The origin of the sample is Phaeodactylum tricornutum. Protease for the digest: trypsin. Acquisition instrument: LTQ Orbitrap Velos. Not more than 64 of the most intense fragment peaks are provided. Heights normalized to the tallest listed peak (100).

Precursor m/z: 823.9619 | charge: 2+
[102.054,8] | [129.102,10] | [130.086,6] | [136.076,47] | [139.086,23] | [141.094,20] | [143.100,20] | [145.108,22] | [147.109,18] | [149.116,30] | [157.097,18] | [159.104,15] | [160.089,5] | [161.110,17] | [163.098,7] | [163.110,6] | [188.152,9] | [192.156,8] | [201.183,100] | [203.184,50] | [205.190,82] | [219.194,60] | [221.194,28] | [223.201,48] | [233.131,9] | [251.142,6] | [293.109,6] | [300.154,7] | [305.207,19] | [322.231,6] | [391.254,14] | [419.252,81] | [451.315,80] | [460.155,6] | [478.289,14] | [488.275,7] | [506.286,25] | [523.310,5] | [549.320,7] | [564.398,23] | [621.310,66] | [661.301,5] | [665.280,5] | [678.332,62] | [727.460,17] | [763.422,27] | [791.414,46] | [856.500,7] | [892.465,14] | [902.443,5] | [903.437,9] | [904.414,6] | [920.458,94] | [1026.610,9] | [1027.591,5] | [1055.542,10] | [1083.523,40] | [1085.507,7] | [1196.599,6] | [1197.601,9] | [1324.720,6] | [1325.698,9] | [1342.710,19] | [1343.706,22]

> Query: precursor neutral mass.
Neutral mass = 2 × (m/z − 1.00728) = 1645.909 Da.

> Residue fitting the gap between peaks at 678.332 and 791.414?
Measured gap 113.082 versus residue mass 113.084: a match to leucine or isoleucine (L/I).

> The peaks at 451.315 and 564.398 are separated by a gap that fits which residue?
The step is 113.083; leucine or isoleucine (L/I) has residue mass 113.084 and matches it.

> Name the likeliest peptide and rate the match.
1. [iTRAQ8plex]-NSDGLEYIK[iTRAQ8plex]	very high

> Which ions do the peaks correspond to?
* 102.054 = E immonium
* 136.076 = Y immonium
* 293.109 = internal-EY
* 300.154 = internal-GLE
* 391.254 = a1
* 419.252 = b1
* 451.315 = y1
* 478.289 = a2
* 488.275 = b2-H2O
* 506.286 = b2
* 564.398 = y2
* 621.310 = b3
* 661.301 = b4-NH3
* 678.332 = b4
* 727.460 = y3
* 763.422 = a5
* 791.414 = b5
* 856.500 = y4
* 892.465 = a6
* 902.443 = b6-H2O
* 903.437 = b6-NH3
* 920.458 = b6
* 1026.610 = y6
* 1083.523 = b7
* 1196.599 = b8

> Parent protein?
Glucose-6-phosphate 1-epimerase (PTTT1_LOCUS5331, A0A8J9X038), residues 75 to 83.

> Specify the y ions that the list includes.
y1, y2, y3, y4 and y6.